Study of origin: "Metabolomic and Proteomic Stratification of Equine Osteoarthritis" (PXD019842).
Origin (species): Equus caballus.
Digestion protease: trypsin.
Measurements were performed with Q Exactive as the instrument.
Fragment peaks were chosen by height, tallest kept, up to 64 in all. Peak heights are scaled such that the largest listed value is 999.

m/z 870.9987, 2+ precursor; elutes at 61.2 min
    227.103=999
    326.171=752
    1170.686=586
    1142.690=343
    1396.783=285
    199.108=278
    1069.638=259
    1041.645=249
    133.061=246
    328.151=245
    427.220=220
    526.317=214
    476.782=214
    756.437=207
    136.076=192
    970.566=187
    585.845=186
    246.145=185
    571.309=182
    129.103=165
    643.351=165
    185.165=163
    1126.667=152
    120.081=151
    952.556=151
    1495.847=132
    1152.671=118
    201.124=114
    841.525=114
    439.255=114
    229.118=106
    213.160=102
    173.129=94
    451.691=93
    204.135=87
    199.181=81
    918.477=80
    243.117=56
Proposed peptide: RGSQTLILTVTPEVIN (99%)
PTMs: none
Chemical formula: C76H133N21O25
Theoretical neutral mass: 1739.9781 Da
Explained intensity: 86%
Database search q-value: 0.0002
Annotation: int PE (227.103); int PEV (326.171); b11 (1170.686); a11 (1142.690); b13 (1396.783); int TP (199.108); b10 (1069.638); a10 (1041.645); y1 (133.061); int TPE (328.151); int VTPE (427.220); b10-H2O 2+ (526.317); b9-H2O 2+ (476.782); b7 (756.437); b9 (970.566); b11 2+ (585.845); y2 (246.145); y5 (571.309); b6 (643.351); int VI-CO (185.165); b9-H2O (952.556); b14 (1495.847); b11-H2O (1152.671); int TV (201.124); int PEVI (439.255); y2-NH3 (229.118); int VI (213.160); int TV-CO (173.129)